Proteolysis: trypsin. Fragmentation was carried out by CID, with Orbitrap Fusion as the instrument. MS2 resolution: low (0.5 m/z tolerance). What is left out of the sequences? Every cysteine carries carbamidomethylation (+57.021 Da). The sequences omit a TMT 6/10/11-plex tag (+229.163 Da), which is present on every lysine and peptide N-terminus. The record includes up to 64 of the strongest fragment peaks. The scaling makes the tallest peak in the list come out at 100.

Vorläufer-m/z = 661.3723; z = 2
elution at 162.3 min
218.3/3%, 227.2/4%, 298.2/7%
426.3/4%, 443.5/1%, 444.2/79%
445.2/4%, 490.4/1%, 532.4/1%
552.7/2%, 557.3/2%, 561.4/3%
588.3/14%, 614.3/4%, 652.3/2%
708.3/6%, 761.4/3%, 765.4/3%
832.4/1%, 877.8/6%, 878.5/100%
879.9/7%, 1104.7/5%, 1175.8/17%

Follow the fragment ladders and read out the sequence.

The uncharged mass of the precursor at m/z 661.3723 (2+) is 1320.730 Da.

y-ion ladder, read starting at the C-terminus, from H2O plus a proton (19.018):
y2 218.3: +199.3 = tentatively A + Q, order unknown
y4 444.2: +225.9 = tentatively E + P, or L/I + L/I, order unknown
y5 557.3: +113.1 = L/I
y6 614.3: +57.0 = G
y7 761.4: +147.1 = F
MH+ - last y ion: 560.3 = an unread stretch

We read the b series from the N-terminus, starting from a proton (1.007):
b2 490.4: +489.4 = tentatively E + M, or F + L/I, or L/I + M(+15.99), or P + Y, after taking off the terminal +229.16, order unknown
b3 561.4: +71.0 = A
b4 708.3: +146.9 = F
b5 765.4: +57.1 = G
b6 878.5: +113.1 = L/I
b8 1104.7: +226.2 = tentatively E + P, or L/I + L/I, order unknown
b9 1175.8: +71.1 = A
(MH+ - H2O) less the final b ion: 127.9 = Q

These steps get as far as [gap 489.4]AFGL[gap 226.2]AQ, leaving the gaps open. I and L are not distinguished.

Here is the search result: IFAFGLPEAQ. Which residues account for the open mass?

(+229.16)-IF weighs 489.315, for the gap of 489.4.
PE weighs 226.095, for the gap of 226.2.
The whole peptide comes to 1320.728 Da, against 1320.730 measured.

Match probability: 99%
Assignments: 878.5 is b6+; 444.2 is y4+; 1175.8 is b9+; 708.3 is b4+; 1104.7 is b8+; 426.3 is y4-H2O+; 445.2 is y4+ iso1; 614.3 is y6+; 561.4 is b3+; 761.4 is y7+; 765.4 is b5+; 218.3 is y2+; 557.3 is y5+; 490.4 is b2+